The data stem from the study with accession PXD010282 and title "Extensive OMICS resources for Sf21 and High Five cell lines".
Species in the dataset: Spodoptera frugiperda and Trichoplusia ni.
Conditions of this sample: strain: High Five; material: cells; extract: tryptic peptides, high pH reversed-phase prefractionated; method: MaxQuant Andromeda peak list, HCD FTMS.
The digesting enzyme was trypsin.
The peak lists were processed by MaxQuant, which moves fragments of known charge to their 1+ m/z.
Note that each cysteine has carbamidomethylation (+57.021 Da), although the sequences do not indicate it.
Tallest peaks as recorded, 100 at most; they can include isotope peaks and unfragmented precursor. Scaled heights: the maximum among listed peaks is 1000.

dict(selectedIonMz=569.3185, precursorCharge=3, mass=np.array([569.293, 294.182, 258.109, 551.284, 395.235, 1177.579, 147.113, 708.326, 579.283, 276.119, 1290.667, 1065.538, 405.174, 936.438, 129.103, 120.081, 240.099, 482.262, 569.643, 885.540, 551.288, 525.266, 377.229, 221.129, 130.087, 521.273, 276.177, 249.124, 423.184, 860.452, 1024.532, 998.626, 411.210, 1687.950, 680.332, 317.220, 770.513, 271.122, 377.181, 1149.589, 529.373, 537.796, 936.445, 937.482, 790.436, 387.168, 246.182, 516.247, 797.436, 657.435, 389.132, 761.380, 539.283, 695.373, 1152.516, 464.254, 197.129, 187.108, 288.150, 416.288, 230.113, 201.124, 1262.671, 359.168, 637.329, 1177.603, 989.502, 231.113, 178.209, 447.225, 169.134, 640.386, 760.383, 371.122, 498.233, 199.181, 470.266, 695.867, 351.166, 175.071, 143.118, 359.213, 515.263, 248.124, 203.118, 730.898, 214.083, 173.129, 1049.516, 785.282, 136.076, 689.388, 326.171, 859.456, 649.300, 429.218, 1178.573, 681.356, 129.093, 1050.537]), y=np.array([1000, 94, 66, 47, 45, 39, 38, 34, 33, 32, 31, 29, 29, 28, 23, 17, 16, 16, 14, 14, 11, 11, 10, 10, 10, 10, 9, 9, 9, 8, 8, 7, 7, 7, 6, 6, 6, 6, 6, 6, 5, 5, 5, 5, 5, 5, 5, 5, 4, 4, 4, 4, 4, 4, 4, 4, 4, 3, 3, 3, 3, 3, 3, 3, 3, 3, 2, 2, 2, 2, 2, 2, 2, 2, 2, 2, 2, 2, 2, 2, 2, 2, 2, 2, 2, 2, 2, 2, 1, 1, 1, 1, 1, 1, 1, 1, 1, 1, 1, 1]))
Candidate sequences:
  MRPGHELDLQLVAVK | very high
Modifications: none
Mass error: -0.5 ppm
Share of listed intensity explained: 18%
From protein: DNA-directed RNA polymerases I and III subunit RPAC1 (LOC113504882, A0A7E5WSQ2)
Position in protein: 193-207
Precursor neutral mass: 1704.934 Da
Residues whose order the peaks leave open: M1-R2, P3-H5
Assigned peaks: 129.10 (y1-H2O) | 130.09 (y1-NH3) | 147.11 (y1) | 246.18 (y2) | 271.12 (b2-NH3) | 288.15 (b2) | 317.22 (y3) | 411.21 (b7++) | 416.29 (y4) | 470.27 (int LDLQ) | 525.27 (b9++) | 529.37 (y5) | 551.29 (a5) | 579.28 (b5) | 637.33 (b11-NH3++) | 649.30 (int PGHELD) | 657.44 (y6) | 680.33 (a6) | 695.37 (b12++) | 708.33 (b6) | 730.90 (b13++) | 770.51 (y7) | 885.54 (y8) | 936.44 (b8) | 998.63 (y9) | 1049.52 (b9) | 1149.59 (a10) | 1177.58 (b10) | 1178.57 (b10 isotope) | 1262.67 (a11) | 1290.67 (b11)